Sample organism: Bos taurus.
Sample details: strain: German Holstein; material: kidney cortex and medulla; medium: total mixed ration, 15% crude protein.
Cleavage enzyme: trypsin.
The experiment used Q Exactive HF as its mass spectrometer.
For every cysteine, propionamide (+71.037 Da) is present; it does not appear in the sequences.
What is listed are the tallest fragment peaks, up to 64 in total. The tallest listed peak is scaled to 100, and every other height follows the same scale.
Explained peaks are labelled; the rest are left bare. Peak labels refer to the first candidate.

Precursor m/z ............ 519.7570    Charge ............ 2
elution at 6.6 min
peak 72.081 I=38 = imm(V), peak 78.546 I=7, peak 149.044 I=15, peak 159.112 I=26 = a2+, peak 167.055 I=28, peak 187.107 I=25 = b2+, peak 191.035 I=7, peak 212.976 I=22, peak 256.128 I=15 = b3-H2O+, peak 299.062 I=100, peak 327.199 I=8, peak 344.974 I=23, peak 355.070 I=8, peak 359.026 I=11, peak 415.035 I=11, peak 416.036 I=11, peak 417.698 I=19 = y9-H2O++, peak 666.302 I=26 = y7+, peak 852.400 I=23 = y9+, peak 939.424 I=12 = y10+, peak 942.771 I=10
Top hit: VSSVSSSSGNK
Assignment confidence: strong, 90%
Chemical formula: C40H71N13O19
Monoisotopic mass: 1037.4989 Da
Error: +0.5 ppm
Matched intensity: 41%
Cleavages seen: 3 of 10
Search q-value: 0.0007
From protein: Zinc finger C2HC domain-containing protein 1A (ZC2HC1A, A4FUE7)
Precursor neutral mass: 1037.499 Da
Stretches of unproven order: S3-V4, S5-K11